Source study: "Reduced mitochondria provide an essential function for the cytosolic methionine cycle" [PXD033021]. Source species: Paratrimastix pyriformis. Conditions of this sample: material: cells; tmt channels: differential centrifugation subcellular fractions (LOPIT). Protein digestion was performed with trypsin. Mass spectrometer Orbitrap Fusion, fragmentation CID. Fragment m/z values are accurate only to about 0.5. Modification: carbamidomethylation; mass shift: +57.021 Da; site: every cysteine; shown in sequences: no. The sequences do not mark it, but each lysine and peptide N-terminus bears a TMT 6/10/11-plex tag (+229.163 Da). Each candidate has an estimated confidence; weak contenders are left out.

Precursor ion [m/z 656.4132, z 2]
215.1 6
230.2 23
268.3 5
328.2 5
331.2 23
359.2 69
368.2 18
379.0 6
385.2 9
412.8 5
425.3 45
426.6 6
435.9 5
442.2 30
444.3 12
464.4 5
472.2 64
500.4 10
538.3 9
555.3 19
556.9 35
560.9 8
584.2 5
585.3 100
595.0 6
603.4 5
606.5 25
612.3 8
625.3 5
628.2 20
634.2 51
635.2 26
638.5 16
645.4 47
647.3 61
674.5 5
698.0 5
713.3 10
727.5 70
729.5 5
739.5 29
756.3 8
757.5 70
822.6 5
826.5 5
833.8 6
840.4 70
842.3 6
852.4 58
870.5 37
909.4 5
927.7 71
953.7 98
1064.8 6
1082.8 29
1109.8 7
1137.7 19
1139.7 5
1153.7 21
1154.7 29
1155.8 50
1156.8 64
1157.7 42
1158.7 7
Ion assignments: 385.2 -> y(3) +PLR, 442.2 -> y(4) +G, 555.3 -> y(5) +I, 727.5 -> y(7) +AT, 840.4 -> y(8) +L, 953.7 -> y(9) +L, 359.2 -> b(1) +E, 472.2 -> b(2) +L, 585.3 -> b(3) +L, 757.5 -> b(5) +AT, 870.5 -> b(6) +I, 927.7 -> b(7) +G, 1137.7 -> b(9) +PL, 368.2 -> y(3)-NH3, 425.3 -> y(4)-NH3, 538.3 -> y(5)-NH3, 822.6 -> y(8)-H2O, 638.5 -> b(4)-H2O, 739.5 -> b(5)-H2O, 331.2 -> a(1), 444.3 -> a(2), 729.5 -> a(5), 647.3 -> precursor-H2O++
Matches:
1) ELLATIGPLR: near certain
Calculated mass: 1310.8125 Da
Precursor error: -0.5 ppm
Matched intensity: 58%
Bond coverage: 7 of 9
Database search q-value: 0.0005
From protein: Splicing factor U2AF 50 kDa subunit (PAPYR_10408, A0ABQ8UD87)
Measured neutral mass: 1310.812 Da
Stretches of unproven order: A4-T5, P8-L9